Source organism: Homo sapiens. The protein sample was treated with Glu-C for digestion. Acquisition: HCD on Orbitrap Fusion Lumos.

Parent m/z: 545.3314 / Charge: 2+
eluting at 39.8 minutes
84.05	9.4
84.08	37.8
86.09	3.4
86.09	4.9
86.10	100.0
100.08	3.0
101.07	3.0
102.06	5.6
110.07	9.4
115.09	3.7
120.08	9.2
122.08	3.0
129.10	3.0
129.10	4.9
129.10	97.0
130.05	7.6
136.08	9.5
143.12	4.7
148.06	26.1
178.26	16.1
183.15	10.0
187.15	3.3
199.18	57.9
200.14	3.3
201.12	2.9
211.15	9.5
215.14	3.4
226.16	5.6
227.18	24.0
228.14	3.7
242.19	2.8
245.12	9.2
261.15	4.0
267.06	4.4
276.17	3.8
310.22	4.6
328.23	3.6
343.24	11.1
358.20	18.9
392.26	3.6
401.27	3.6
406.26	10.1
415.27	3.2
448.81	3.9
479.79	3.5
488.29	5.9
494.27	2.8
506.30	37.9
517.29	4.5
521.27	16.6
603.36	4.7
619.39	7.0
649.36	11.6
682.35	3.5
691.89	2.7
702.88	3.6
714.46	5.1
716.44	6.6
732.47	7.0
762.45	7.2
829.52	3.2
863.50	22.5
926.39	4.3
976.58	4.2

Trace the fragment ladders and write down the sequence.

The neutral mass of the precursor (m/z 545.3314, 2+) is 1088.648 Da.

From a start of water plus a proton (19.018), the y ions read from the C-terminal end:
y1 148.06: +129.04 = E
y2 261.15: +113.09 = L/I
y3 358.20: +97.05 = P
y4 521.27: +163.07 = Y
y5 649.36: +128.09 = K
y6 762.45: +113.09 = L/I
y7 863.50: +101.05 = T
y8 976.58: +113.08 = L/I
From: last y ion; to: whole peptide (MH+); difference: 113.08 = L/I

b series read N-terminus first; origin at a proton (1.007):
b2 227.18: +226.17 = possibly L/I + L/I
b3 328.23: +101.05 = T
b(n) 732.47: +404.24 = an open gap
b(n) 829.52: +97.05 = P
What is left from the last b ion to MH+ less water: 242.12 = a gap, perhaps E + L/I, or K + N

The peptide comes out as ILTLKYPIE, calculated mass 1088.648 Da. The ladders do not distinguish L from I.

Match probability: 0.99
Identified fragments: y1 at 148.06, y2 at 261.15, y3 at 358.20, y4 at 521.27, y5 at 649.36, y6 at 762.45, y7 at 863.50, y8 at 976.58, b2 at 227.18, b3 at 328.23, b6 at 732.47, b7 at 829.52, b7++ at 415.27, y1-H2O at 130.05, y8-H2O++ at 479.79, b3-H2O at 310.22, b6-H2O at 714.46, b7-H2O++ at 406.26, a2 at 199.18, PI-CO internal at 183.15, LT-CO internal at 187.15, PI internal at 211.15, LT internal at 215.14, LK internal at 242.19, TLK internal at 343.24, TLKY internal at 506.30, imm E-H2O at 84.05, imm K-NH3 at 84.08, imm L/I at 86.10, imm E at 102.06, imm Y at 136.08